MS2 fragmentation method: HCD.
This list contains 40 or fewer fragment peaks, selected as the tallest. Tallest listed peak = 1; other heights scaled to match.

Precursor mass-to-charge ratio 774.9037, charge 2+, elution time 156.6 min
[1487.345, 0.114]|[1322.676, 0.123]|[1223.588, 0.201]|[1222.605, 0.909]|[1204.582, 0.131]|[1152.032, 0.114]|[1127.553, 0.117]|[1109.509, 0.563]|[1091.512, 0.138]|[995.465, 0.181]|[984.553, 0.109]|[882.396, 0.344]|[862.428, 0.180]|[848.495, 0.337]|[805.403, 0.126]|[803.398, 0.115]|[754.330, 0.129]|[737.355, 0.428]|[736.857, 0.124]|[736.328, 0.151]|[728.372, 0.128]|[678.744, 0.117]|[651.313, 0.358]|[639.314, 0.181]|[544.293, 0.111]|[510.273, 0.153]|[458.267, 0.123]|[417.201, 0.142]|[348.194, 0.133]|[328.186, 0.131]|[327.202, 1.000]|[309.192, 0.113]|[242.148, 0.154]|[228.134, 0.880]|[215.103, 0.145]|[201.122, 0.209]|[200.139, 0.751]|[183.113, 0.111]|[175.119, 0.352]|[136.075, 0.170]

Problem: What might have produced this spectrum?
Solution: NLVLNLQDESFTR
Est. probability: 99%

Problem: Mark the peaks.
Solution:
175.119	y1
510.273	y4
639.314	y5
754.330	y6
882.396	y7
995.465	y8
1109.509	y9
1222.605	y10
228.134	b2
327.202	b3
736.328	y6-H2O
1091.512	y9-H2O
1204.582	y10-H2O
309.192	b3-H2O
200.139	a2
242.148	int LQ